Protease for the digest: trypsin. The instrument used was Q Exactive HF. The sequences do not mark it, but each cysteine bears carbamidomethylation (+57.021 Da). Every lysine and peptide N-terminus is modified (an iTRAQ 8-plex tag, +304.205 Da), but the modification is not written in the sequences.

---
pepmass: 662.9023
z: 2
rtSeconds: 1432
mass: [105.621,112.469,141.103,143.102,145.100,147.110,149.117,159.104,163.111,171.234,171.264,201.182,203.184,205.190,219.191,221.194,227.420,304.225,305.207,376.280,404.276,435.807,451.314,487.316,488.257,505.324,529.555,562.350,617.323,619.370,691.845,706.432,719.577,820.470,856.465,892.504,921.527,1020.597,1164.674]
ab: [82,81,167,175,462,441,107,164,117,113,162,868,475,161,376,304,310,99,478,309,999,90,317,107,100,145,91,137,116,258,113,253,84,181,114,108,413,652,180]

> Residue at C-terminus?
K (lysine).

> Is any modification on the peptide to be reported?
No modification to report.

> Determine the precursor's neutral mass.
The expression (m/z − 1.00728) × 2 evaluates to 1323.790 Da.

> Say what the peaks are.
451.31 = y1 +K, 706.43 = y4 +PGT, 820.47 = y6 +GG, 921.53 = y7 +T, 404.28 = b1 +V, 505.32 = b2 +T, 562.35 = b3 +G, 619.37 = b4 +G, 487.32 = b2-H2O, 856.47 = b7-H2O, 376.28 = a1

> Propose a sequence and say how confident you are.
#1 VTGGPGTK (confidence 0.98)

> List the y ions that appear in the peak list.
y1, y4, y6 and y7.

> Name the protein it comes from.
non-specific serine/threonine protein kinase (HIPK1, A0A8C2RDW3), residues 1176 to 1183 (shared; other genes: 1).